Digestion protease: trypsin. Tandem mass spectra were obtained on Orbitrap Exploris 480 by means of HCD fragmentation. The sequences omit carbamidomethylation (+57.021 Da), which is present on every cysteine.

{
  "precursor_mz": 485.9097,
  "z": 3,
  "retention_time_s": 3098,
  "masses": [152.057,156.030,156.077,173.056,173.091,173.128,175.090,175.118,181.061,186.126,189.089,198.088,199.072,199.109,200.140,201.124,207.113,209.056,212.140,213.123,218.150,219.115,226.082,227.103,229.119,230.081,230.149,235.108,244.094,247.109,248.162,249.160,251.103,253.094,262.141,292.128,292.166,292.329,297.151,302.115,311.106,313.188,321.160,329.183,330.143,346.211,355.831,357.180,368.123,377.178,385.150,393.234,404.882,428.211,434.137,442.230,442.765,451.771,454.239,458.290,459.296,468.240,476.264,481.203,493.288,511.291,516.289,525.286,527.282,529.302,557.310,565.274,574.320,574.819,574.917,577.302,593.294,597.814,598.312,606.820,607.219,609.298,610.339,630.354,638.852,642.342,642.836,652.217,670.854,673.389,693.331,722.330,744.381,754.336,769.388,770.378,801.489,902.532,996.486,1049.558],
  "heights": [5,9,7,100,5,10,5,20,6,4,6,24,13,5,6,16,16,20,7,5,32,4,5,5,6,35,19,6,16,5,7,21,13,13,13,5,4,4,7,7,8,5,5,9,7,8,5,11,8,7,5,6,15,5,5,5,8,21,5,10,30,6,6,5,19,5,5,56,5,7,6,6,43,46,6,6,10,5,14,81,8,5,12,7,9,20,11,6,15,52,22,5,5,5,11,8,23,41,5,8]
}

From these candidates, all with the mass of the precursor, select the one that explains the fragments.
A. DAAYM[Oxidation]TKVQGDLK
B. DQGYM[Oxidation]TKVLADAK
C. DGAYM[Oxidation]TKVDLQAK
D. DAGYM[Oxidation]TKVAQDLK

Candidate C. Matched ions (b and y): 1 for A, 4 for B, 16 for C and 10 for D.

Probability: 99%
Peak annotations: 173.056 = b2; 200.140 = y2-H2O; 201.124 = y2-NH3; 207.113 = internal AY-CO; 218.150 = y2; 226.082 = b3-H2O; 229.119 = internal DL; 230.149 = y4^2+; 235.108 = internal AY; 244.094 = b3; 292.128 = internal GAY; 311.106 = internal YM[Oxidation]; 313.188 = internal LQA; 329.183 = y3-NH3; 346.211 = y3; 357.180 = internal DLQ; 404.882 = y10^3+; 442.765 = y8-H2O^2+; 451.771 = y8^2+; 459.296 = y4; 493.288 = y9-CH4SO^2+; 516.289 = y9-H2O^2+; 525.286 = y9^2+; 574.320 = y5; 574.819 = y10-CH4SO^2+; 597.814 = y10-H2O^2+; 598.312 = y10-NH3^2+; 606.820 = y10^2+; 610.339 = y11-CH4SO^2+; 638.852 = y12-CH4SO^2+; 642.342 = y11^2+; 670.854 = y12^2+; 673.389 = y6; 801.489 = y7; 902.532 = y8; 1049.558 = y9